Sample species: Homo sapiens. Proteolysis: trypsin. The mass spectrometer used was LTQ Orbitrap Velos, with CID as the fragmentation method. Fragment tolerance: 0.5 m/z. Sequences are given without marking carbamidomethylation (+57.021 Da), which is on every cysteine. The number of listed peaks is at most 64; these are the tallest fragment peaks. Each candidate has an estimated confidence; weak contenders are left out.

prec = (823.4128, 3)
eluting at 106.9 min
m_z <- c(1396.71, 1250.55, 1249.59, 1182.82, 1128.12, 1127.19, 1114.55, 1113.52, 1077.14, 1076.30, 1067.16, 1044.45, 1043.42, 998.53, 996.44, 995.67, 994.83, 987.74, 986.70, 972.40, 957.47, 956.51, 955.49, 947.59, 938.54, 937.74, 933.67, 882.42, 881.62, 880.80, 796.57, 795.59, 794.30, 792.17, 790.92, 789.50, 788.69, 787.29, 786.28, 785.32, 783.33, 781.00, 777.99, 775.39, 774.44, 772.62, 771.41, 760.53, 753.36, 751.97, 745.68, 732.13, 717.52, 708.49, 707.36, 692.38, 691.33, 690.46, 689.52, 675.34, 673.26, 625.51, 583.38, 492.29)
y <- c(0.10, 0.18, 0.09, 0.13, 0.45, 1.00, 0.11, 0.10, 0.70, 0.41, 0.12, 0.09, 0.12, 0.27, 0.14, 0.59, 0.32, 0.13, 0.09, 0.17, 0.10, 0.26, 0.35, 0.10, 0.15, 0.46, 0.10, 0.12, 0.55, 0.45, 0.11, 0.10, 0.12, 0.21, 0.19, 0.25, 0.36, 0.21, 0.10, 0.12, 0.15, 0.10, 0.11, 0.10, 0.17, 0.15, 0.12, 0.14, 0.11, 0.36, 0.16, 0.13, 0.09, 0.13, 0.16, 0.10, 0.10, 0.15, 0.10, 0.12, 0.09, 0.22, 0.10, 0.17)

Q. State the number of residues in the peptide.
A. 22 residues in total.

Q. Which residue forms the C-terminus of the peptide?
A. R (arginine).

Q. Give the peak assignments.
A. 492.29 y4, 998.53 y9, 1113.52 y10 +D, 1250.55 y11 +H, 675.34 y12++ +V, 732.13 y13++ +I, 788.69 y14++ +N, 937.74 y17++ +LIA, 994.83 y18++ +D, 1076.30 y19++ +Y, 1127.19 y20++ +T, 751.97 y20+++, 787.29 y7-H2O, 880.80 y16++ or b16++

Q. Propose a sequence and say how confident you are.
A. {"NTTYDLIANIVHDGK[Label:13C(6)15N(2)]PSEGSYR[Label:13C(6)15N(4)]": 0.99}

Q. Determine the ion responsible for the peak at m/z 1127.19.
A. The peak at m/z 1127.19 is assigned to y20++, which represents the last 20 residues (TYDLIANIVHDGKPSEGSYR), charge 2+.

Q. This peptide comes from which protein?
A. Ubiquitin carboxyl-terminal hydrolase 39 (USP39, Q53GS9), residues 494 to 515.

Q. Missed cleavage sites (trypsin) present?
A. No site was missed.

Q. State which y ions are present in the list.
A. y4, y9, y10, y11, y12, y13, y14, y17, y18, y19 and y20.